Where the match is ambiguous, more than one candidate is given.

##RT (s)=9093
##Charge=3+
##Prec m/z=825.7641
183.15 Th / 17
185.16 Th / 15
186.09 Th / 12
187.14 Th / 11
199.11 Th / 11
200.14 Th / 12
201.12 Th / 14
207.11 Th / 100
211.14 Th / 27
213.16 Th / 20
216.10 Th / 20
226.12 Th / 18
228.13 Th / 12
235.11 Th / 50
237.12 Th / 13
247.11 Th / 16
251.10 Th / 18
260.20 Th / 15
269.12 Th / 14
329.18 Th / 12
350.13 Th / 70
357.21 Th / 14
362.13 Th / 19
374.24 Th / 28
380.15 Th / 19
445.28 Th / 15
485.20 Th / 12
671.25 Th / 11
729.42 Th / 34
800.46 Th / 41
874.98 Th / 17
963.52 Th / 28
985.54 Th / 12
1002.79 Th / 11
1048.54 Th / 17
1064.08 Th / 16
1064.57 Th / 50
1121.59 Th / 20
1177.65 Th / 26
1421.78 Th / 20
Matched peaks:
m/z 186.09: AN internal
m/z 200.14: NL-CO internal
m/z 207.11: a2
m/z 216.10: TN internal
m/z 228.13: NL internal
m/z 235.11: b2
m/z 260.20: y2
m/z 329.18: ITN internal
m/z 350.13: b3
m/z 357.21: y3-NH3
m/z 362.13: DYT-H2O internal
m/z 374.24: y3
m/z 380.15: DYT internal
m/z 445.28: y4
m/z 729.42: y7
m/z 800.46: y8
m/z 874.98: y16++
m/z 963.52: y9
m/z 1064.57: y10
m/z 1177.65: y11
Assignment: YADYTITNLDKLTYAGNLANLK, 0.99
Mods: none
Elemental formula: C112H175N27O36
Calculated monoisotopic mass: 2474.2693 Da
Precursor mass error: +0.5 ppm
Explained intensity: 66%
Bonds covered: 11 of 21
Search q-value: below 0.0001
Protein: dTDP-glucose 4,6-dehydratase (rfbB, Q8KFL8)
Order taken from the database: Y1-A2, Y4-I6, T7-K11, G16-L18, L21-K22

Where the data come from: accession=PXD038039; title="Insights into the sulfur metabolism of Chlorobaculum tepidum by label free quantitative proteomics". The sample was sourced from Chlorobaculum tepidum TLS. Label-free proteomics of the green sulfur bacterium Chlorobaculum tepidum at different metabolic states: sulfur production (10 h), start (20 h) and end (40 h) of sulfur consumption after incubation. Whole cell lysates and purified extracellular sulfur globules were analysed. Experimental condition: material: whole cell lysate; time: 40 hours post incubation. Enzyme: trypsin. Peptides were fragmented with HCD.